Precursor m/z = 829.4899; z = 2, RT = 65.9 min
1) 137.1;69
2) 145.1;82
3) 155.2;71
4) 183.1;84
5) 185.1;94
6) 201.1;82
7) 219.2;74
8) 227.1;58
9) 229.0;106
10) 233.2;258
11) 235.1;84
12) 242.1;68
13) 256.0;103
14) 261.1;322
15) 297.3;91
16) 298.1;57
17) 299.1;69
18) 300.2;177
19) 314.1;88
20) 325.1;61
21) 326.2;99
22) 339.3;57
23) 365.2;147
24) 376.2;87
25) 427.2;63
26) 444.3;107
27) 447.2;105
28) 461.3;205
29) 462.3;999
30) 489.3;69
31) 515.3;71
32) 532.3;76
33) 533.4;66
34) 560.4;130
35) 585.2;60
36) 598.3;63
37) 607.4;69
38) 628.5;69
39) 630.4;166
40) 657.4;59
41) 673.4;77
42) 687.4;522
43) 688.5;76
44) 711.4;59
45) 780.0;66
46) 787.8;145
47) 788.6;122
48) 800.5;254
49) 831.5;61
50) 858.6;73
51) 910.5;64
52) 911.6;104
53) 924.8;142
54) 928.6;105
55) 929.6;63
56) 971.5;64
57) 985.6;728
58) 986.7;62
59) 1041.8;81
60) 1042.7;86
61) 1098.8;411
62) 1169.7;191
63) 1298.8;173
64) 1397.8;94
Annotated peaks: 155.2 = y1 +K[Label:13C(6)15N(2)], 365.2 = y3 +PL, 462.3 = y4 +P, 533.4 = y5 +A, 630.4 = y6 +P, 687.4 = y7 +G, 800.5 = y8 +I, 928.6 = y9 +Q, 985.6 = y10 +G, 1098.8 = y11 +L, 1169.7 = y12 +A, 1298.8 = y13 +E, 1397.8 = y14 +V, 261.1 = b2 +LF, 489.3 = b4 +VE, 560.4 = b5 +A, 673.4 = b6 +L, 858.6 = b8 +GQ, 971.5 = b9 +I, 137.1 = y1-H2O, 444.3 = y4-H2O, 515.3 = y5-H2O, 910.5 = y9-H2O, 911.6 = y9-NH3, 233.2 = a2, 461.3 = a4, 532.3 = a5, 688.5 = y7 isotope, 929.6 = y9 isotope, 986.7 = y10 isotope
Best match: LFVEALGQIGPAPPLK[Label:13C(6)15N(2)]
Chance of being right: 0.99
Modifications: a heavy SILAC label on K16; Theoretical neutral mass: 1656.9694 Da; Mass error: -2.5 ppm; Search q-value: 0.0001; Protein match: Multifunctional protein CAD (CAD, P27708); Protein positions: 1435-1450; Taxon: Homo sapiens; Order taken from the database: L1-F2, P14-L15

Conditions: The analysed material came from Homo sapiens. The sample: strain: HEK293 Flp-In T-REx; material: whole cell lysate; medium: SILAC DMEM high glucose with 10% dialyzed FBS; time: 72 h after siRNA transfection; silac mix: TRABD siRNA versus non-targeting siRNA. enzyme=trypsin. Mass spectrometer: Orbitrap Ascend. Fragmentation method: HCD. Fragment tolerance: 0.5 m/z.